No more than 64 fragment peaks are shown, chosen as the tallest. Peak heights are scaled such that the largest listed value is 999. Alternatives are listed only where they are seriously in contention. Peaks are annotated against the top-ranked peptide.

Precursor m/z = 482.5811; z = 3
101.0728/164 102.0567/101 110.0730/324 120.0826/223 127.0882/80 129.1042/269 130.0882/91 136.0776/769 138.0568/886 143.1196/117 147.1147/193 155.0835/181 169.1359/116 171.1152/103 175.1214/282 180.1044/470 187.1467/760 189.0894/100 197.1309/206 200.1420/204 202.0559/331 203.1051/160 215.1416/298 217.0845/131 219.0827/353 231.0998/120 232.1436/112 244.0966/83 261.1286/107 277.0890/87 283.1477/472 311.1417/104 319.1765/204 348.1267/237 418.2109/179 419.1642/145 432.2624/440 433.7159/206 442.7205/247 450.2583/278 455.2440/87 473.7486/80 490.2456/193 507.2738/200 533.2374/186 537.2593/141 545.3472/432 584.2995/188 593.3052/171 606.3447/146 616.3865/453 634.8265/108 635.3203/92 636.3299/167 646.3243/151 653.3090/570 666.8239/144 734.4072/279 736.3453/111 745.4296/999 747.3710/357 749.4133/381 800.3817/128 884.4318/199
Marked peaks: imm(E) (102.06) | imm(H) (110.07) | y1 (175.12) | b2-CH4SO (197.13) | b2 (261.13) | y3 (418.21) | y7-H2O 2+ (433.72) | y7 2+ (442.72) | y4 (533.24) | y10-H2O 2+ (584.30) | y10 2+ (593.31) | y11-CH4SO 2+ (634.83) | y5 (646.32) | y11 2+ (666.82) | y6 (747.37) | y7 (884.43)
Suggested sequence: LM(ox)STIHTIDNER
P(correct): 0.99
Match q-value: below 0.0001 | Observed mass: 1444.721 Da

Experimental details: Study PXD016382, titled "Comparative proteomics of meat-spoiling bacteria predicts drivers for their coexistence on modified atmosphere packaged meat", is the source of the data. Sample conditions: material: bacterial cells; medium: meat simulation medium; time: exponential growth phase. Enzymatic digestion was performed using trypsin. Spectra were acquired by HCD fragmentation; the instrument was Q Exactive HF-X.